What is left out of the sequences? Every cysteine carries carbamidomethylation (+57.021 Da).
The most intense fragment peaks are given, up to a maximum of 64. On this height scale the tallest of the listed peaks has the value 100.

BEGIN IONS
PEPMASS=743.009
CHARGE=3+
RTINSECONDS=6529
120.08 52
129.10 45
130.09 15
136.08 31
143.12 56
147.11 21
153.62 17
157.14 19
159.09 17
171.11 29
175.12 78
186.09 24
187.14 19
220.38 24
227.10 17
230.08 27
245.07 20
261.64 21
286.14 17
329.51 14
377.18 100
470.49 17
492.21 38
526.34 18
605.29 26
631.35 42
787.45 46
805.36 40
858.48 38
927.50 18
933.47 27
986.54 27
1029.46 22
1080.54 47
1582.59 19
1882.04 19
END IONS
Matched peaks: 175.12 (y1), 377.18 (y3), 492.21 (y4), 605.29 (y5), 805.36 (y7), 933.47 (y8), 1080.54 (y9), 171.11 (b2), 143.12 (a2), 186.09 (AN internal), 230.08 (ND internal), 120.08 (immonium F)
Possible sequences:
1) VANDNEFEEVFKEALN[+0.9840]SDR | 90%
Theoretical neutral mass: 2226.0077 Da | Intensity explained: 49% | Cleavages seen: 8 of 18 | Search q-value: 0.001 | Measured neutral mass: 2226.005 Da | Order not shown by the fragments: V1-A2, N3-V10, E13-A14, S17-D18

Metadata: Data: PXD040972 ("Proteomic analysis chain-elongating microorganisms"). Recorded for this sample: organism: Clostridium kluyveri-dominated enrichment culture; material: cell pellet; medium: mineral medium. The protease here was trypsin. How were the spectra acquired? On Q Exactive, using HCD.